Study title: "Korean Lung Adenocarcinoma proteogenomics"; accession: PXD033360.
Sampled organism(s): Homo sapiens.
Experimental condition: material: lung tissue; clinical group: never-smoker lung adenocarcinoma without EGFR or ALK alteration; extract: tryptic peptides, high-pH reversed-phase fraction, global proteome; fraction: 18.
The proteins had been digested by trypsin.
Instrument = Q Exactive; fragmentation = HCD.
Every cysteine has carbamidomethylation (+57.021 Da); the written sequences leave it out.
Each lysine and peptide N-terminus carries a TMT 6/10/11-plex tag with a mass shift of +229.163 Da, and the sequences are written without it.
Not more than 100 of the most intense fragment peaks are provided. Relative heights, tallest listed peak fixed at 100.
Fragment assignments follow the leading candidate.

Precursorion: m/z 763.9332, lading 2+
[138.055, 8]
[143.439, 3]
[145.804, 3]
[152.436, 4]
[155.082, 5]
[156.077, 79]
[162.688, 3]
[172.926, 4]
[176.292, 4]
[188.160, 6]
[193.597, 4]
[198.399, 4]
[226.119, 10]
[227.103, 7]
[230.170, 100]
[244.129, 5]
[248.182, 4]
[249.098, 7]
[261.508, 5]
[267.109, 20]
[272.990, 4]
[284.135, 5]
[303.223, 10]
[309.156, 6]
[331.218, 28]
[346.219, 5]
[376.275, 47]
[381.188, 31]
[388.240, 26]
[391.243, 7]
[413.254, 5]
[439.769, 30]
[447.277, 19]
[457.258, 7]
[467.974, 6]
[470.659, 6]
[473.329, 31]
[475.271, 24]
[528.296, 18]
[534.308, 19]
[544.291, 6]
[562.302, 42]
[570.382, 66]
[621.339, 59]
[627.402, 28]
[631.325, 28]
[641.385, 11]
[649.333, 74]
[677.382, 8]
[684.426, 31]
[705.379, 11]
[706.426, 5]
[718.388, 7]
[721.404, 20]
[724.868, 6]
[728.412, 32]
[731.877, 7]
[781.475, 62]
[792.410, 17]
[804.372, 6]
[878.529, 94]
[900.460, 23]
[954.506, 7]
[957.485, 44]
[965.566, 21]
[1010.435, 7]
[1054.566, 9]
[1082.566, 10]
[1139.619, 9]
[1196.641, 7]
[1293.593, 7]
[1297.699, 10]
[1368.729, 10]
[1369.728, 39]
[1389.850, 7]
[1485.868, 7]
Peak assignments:
376.28 → y1 +K
473.33 → y2 +P
570.38 → y3 +P
627.40 → y4 +G
684.43 → y5 +G
781.48 → y6 +P
391.24 → y6 2+
878.53 → y7 +P
439.77 → y7 2+
965.57 → y8 +S
1139.62 → y10 +SS
1196.64 → y11 +G
331.22 → b1 +T
388.24 → b2 +G
475.27 → b3 +S
562.30 → b4 +S
649.33 → b5 +S
900.46 → b8 +PPG
957.49 → b9 +G
457.26 → b3-H2O
544.29 → b4-H2O
631.33 → b5-H2O
303.22 → a1
447.28 → a3
534.31 → a4
621.34 → a5
155.08 → int. PG
309.16 → int. PPGG
230.17 → cleaved tag
Top candidate: TGSSSPPGGPPK [high, 99%]
Mods: only the fixed ones
Explained intensity: 65%
Cleavages seen: 11 of 11
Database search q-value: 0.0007
Protein: Paxillin (PXN, P49023)
Protein's organism: Homo sapiens
Residues whose order the peaks leave open: none